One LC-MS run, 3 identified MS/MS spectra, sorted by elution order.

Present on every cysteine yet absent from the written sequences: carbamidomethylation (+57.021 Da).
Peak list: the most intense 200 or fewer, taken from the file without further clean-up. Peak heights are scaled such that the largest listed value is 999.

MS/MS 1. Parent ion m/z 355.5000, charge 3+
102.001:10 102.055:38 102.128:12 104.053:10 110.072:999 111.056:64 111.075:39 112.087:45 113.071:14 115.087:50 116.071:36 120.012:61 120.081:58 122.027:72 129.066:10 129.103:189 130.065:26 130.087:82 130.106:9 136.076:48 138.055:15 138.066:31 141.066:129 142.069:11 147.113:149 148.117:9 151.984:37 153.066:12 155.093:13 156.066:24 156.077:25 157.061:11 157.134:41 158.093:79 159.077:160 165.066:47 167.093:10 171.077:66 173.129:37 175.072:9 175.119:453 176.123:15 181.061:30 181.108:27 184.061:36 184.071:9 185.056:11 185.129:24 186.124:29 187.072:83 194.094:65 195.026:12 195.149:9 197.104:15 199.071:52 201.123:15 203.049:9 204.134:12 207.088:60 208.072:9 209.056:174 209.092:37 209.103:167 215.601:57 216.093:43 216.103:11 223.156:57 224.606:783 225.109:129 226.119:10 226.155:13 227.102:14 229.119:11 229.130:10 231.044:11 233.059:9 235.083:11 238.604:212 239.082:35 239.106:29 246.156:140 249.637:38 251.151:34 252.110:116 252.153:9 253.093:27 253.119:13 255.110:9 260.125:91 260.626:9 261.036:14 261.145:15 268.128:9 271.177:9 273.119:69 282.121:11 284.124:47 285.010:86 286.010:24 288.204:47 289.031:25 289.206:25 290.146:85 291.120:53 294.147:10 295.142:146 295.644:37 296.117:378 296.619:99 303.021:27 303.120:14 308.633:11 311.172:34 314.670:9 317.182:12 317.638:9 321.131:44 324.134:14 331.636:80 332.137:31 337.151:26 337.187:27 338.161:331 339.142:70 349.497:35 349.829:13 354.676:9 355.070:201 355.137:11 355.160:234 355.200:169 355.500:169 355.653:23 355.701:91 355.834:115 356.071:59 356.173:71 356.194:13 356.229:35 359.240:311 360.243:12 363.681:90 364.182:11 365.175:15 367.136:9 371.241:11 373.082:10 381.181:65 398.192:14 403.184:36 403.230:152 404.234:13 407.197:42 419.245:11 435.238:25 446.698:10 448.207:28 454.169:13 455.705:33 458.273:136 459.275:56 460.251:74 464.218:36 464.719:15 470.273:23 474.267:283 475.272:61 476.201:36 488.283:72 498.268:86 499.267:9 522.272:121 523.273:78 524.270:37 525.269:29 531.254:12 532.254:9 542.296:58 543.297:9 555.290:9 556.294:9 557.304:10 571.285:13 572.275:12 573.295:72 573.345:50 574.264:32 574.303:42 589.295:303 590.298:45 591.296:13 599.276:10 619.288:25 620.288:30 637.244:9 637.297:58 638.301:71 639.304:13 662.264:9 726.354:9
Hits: {"HNSHDALDR": "near certain"}
Protein's organism: Homo sapiens
Precursor neutral mass: 1063.478 Da
Identified fragments:
  110.072 Imm-H
  111.075 Imm-H iso1
  112.087 Imm-R-NH3
  158.093 y1-NH3
  175.119 y1
  176.123 y1 iso1
  235.083 b2-NH3
  238.604 b4²⁺
  239.106 b4²⁺ iso1
  252.110 b2
  273.119 y2-NH3
  290.146 y2
  296.117 b5²⁺
  296.619 b5²⁺ iso1
  321.131 b3-H2O
  331.636 b6²⁺
  332.137 b6²⁺ iso1
  339.142 b3
  349.497 precursor-H2O³⁺
  349.829 precursor-H2O³⁺ iso1
  355.500 precursor³⁺
  355.834 precursor³⁺ iso1
  356.173 precursor³⁺ iso2
  363.681 y6²⁺
  364.182 y6²⁺ iso1
  398.192 y7-H2O²⁺
  403.230 y3
  404.234 y3 iso1
  407.197 y7²⁺
  448.207 a4
  454.169 internal NSHD
  455.705 y8-NH3²⁺
  464.218 y8²⁺
  464.719 y8²⁺ iso1
  474.267 y4
  475.272 y4 iso1
  476.201 b4
  571.285 y5-H2O
  589.295 y5
  590.298 y5 iso1
  591.296 y5 iso2
  662.264 b6
  726.354 y6

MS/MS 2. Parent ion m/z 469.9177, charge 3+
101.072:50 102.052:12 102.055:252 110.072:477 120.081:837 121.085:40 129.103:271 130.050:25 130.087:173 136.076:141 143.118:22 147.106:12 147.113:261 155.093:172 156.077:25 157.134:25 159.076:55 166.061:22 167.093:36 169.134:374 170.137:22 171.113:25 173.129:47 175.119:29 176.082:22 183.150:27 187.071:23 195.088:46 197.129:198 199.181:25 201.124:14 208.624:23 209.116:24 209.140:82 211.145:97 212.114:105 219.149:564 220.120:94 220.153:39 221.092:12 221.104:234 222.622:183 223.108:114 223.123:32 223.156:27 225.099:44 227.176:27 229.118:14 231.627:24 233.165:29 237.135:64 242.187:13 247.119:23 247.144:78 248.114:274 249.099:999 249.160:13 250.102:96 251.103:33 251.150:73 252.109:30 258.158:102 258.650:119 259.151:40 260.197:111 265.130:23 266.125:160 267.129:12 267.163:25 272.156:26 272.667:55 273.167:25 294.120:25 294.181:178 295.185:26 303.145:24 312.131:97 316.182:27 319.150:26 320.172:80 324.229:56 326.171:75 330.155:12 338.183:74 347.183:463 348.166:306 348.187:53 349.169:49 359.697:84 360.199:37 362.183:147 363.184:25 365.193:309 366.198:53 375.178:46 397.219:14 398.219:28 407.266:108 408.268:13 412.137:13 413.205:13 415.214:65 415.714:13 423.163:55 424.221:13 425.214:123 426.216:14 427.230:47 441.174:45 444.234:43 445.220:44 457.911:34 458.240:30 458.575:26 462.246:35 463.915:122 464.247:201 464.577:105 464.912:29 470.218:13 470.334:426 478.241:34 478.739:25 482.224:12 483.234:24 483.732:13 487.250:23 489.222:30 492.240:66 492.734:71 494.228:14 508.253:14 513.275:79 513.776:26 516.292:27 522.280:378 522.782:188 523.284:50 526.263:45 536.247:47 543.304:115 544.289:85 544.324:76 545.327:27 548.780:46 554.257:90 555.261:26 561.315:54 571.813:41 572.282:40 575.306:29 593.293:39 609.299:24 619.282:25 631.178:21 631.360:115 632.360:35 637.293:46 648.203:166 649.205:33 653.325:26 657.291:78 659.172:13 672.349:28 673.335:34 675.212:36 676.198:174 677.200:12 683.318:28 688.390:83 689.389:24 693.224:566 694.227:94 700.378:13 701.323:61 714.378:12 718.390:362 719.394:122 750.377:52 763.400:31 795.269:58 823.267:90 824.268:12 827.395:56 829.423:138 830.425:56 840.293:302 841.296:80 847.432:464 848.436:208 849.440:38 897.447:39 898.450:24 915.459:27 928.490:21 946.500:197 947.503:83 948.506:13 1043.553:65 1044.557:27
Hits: {"QHVPVESSHLFK": "near certain"}
Protein's organism: Homo sapiens
Precursor neutral mass: 1406.731 Da
Identified fragments:
  101.072 a1
  102.055 Imm-E
  110.072 Imm-H
  120.081 Imm-F
  121.085 Imm-F iso1
  129.103 y1-H2O
  130.087 y1-NH3
  147.113 y1
  169.134 internal VP-CO
  170.137 internal VP-CO iso1
  197.129 internal VP
  201.124 internal VE-CO
  209.140 internal HV-CO
  222.622 b4-H2O²⁺
  223.123 b4-H2O²⁺ iso1
  223.156 internal HL-CO
  225.099 internal SH
  229.118 internal VE
  231.627 b4²⁺
  237.135 internal HV
  248.114 b2-H2O
  249.099 b2-NH3
  250.102 b2-NH3 iso1
  251.103 b2-NH3 iso2
  251.150 internal HL
  266.125 b2
  267.129 b2 iso1
  272.156 b5-H2O²⁺
  272.667 y4²⁺
  273.167 y4²⁺ iso1
  294.120 internal SSH-H2O
  294.181 y2
  295.185 y2 iso1
  312.131 internal SSH
  316.182 y5²⁺
  320.172 internal SHL-H2O
  326.171 internal PVE
  338.183 internal SHL
  347.183 b3-H2O
  348.166 b3-NH3
  348.187 b3-H2O iso1
  349.169 b3-NH3 iso1
  359.697 y6²⁺
  360.199 y6²⁺ iso1
  365.193 b3
  366.198 b3 iso1
  398.219 internal HLF
  407.266 y3
  408.268 y3 iso1
  413.205 internal PVES
  415.214 y7-H2O²⁺
  415.714 y7-H2O²⁺ iso1
  424.221 y7²⁺
  425.214 internal SSHL
  426.216 internal SSHL iso1
  427.230 y11³⁺
  441.174 internal ESSH
  444.234 b4-H2O
  445.220 b4-NH3
  462.246 b4
  463.915 precursor-H2O³⁺
  464.247 precursor-NH3³⁺
  464.577 precursor-NH3³⁺ iso1
  464.912 precursor-NH3³⁺ iso2
  492.240 b9-H2O²⁺
  492.734 b9-NH3²⁺
  513.275 y9-H2O²⁺
  513.776 y9-H2O²⁺ iso1
  522.280 y9²⁺
  522.782 y9²⁺ iso1
  523.284 y9²⁺ iso2
  543.304 b5-H2O
  544.289 b5-NH3
  544.324 y4
  545.327 y4 iso1
  548.780 b10-H2O²⁺
  561.315 b5
  571.813 y10²⁺
  631.360 y5
  632.360 y5 iso1
  637.293 internal PVESSH
  672.349 b6-H2O
  673.335 b6-NH3
  700.378 y6-H2O
  718.390 y6
  719.394 y6 iso1
  829.423 y7-H2O
  830.425 y7-H2O iso1
  847.432 y7
  848.436 y7 iso1
  849.440 y7 iso2
  928.490 y8-H2O
  946.500 y8
  947.503 y8 iso1
  948.506 y8 iso2
  1043.553 y9
  1044.557 y9 iso1

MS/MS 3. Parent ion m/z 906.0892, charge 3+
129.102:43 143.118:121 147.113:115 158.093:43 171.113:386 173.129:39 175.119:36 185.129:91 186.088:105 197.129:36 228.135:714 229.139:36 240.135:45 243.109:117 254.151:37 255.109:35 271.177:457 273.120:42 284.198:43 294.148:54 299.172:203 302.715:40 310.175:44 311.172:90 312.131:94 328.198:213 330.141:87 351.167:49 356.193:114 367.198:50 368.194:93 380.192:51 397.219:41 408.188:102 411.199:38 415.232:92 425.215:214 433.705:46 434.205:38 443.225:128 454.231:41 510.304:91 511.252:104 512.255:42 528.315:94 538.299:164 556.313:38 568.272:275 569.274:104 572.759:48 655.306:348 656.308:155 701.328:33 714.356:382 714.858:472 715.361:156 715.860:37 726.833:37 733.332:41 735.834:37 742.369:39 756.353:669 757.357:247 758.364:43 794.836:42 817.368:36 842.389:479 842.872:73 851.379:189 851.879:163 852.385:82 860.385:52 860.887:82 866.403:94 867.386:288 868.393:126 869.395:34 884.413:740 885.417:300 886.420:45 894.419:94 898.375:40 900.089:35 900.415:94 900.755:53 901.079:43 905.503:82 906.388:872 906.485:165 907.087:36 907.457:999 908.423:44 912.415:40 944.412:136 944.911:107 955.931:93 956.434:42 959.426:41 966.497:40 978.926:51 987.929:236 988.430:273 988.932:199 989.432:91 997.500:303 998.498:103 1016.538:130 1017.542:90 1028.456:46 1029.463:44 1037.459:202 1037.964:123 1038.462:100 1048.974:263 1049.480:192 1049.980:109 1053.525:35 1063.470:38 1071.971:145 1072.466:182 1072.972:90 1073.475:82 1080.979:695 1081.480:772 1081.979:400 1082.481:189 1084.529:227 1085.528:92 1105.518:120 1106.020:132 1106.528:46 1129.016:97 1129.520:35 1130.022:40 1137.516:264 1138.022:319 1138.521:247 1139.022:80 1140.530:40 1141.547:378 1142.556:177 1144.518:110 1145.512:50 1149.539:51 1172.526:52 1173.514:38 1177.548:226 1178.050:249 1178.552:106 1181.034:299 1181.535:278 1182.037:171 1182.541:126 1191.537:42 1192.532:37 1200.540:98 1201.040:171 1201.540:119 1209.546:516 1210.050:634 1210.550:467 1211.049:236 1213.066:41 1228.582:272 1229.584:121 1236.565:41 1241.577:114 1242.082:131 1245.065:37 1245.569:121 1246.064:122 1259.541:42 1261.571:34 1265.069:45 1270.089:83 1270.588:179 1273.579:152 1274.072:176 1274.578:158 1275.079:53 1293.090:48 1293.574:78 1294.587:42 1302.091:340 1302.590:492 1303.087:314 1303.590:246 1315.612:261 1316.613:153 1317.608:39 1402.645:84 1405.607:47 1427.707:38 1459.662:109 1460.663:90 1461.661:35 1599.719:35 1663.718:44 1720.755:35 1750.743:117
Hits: {"LGGAGSISVSHSGM[Oxidation]GSSSGSIQTSGGSGYK": "near certain"}
Protein's organism: Homo sapiens
Precursor neutral mass: 2715.246 Da
Identified fragments:
  129.102 y1-H2O
  143.118 a2
  147.113 y1
  171.113 b2
  186.088 internal GGA
  228.135 b3
  229.139 b3 iso1
  243.109 internal GGAG
  271.177 a4
  273.120 internal GAGS
  299.172 b4
  310.175 y2
  312.131 internal SHS
  328.198 a5
  356.193 b5
  367.198 y3
  411.199 internal SVSH
  415.232 a6
  425.215 b6-H2O
  433.705 y9-H2O²⁺
  434.205 y9-H2O²⁺ iso1
  443.225 b6
  454.231 y4
  511.252 y5
  512.255 y5 iso1
  528.315 a7
  538.299 b7-H2O
  556.313 b7
  568.272 y6
  569.274 y6 iso1
  655.306 y7
  656.308 y7 iso1
  701.328 b16²⁺
  735.834 b17-H2O²⁺
  756.353 y8
  757.357 y8 iso1
  758.364 y8 iso2
  851.379 b20-H2O²⁺
  851.879 b20-H2O²⁺ iso1
  852.385 b20-H2O²⁺ iso2
  860.385 b20²⁺
  860.887 b20²⁺ iso1
  866.403 y9-H2O
  867.386 y9-NH3
  868.393 y29³⁺
  884.413 y9
  885.417 y9 iso1
  886.420 y9 iso2
  900.089 precursor-H2O³⁺
  900.415 precursor-NH3³⁺
  900.755 precursor-NH3³⁺ iso1
  912.415 y20-CH4SO²⁺
  944.412 y20²⁺
  944.911 y20²⁺ iso1
  955.931 y21-CH4SO²⁺
  956.434 y21-CH4SO²⁺ iso1
  966.497 b11
  978.926 y21-H2O²⁺
  987.929 y21²⁺
  988.430 y21²⁺ iso1
  988.932 y21²⁺ iso2
  989.432 y21²⁺ iso3
  997.500 y10
  998.498 y10 iso1
  1028.456 y22-H2O²⁺
  1037.459 y22²⁺
  1037.964 y22²⁺ iso1
  1038.462 y22²⁺ iso2
  1048.974 y23-CH4SO²⁺
  1049.480 y23-CH4SO²⁺ iso1
  1049.980 y23-CH4SO²⁺ iso2
  1053.525 b12
  1071.971 y23-H2O²⁺
  1072.466 y23-H2O²⁺ iso1
  1072.972 y23-H2O²⁺ iso2
  1073.475 y23-H2O²⁺ iso3
  1080.979 y23²⁺
  1081.480 y23²⁺ iso1
  1081.979 y23²⁺ iso2
  1082.481 y23²⁺ iso3
  1084.529 y11
  1085.528 y11 iso1
  1105.518 y24-CH4SO²⁺
  1106.020 y24-CH4SO²⁺ iso1
  1106.528 y24-CH4SO²⁺ iso2
  1129.016 y24-NH3²⁺
  1129.520 y24-NH3²⁺ iso1
  1130.022 y24-NH3²⁺ iso2
  1137.516 y24²⁺
  1138.022 y24²⁺ iso1
  1138.521 y24²⁺ iso2
  1139.022 y24²⁺ iso3
  1141.547 y12
  1142.556 y12 iso1
  1172.526 y25-NH3²⁺
  1177.548 y26-CH4SO²⁺
  1178.050 y26-CH4SO²⁺ iso1
  1178.552 y26-CH4SO²⁺ iso2
  1181.034 y25²⁺
  1181.535 y25²⁺ iso1
  1182.037 y25²⁺ iso2
  1182.541 y25²⁺ iso3
  1200.540 y26-H2O²⁺
  1201.040 y26-NH3²⁺
  1201.540 y26-NH3²⁺ iso1
  1209.546 y26²⁺
  1210.050 y26²⁺ iso1
  1210.550 y26²⁺ iso2
  1211.049 y26²⁺ iso3
  1213.066 y27-CH4SO²⁺
  1228.582 y13
  1229.584 y13 iso1
  1241.577 y28-CH4SO²⁺
  1242.082 y28-CH4SO²⁺ iso1
  1245.065 y27²⁺
  1265.069 y28-NH3²⁺
  1270.089 y29-CH4SO²⁺
  1270.588 y29-CH4SO²⁺ iso1
  1273.579 y28²⁺
  1274.072 y28²⁺ iso1
  1274.578 y28²⁺ iso2
  1275.079 y28²⁺ iso3
  1293.090 y29-H2O²⁺
  1293.574 y29-NH3²⁺
  1302.091 y29²⁺
  1302.590 y29²⁺ iso1
  1303.087 y29²⁺ iso2
  1303.590 y29²⁺ iso3
  1315.612 y14
  1316.613 y14 iso1
  1317.608 y14 iso2
  1402.645 y15
  1459.662 y16
  1460.663 y16 iso1
  1461.661 y16 iso2
  1599.719 y18-CH4SO
  1663.718 y18
  1750.743 y19

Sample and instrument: The sample derives from Homo sapiens. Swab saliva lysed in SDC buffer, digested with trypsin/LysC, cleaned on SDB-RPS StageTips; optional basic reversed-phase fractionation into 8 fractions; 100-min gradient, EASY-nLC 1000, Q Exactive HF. Sample conditions: material: saliva; clinical group: healthy; fraction: 3. Cleaved with trypsin. Fragmented using HCD.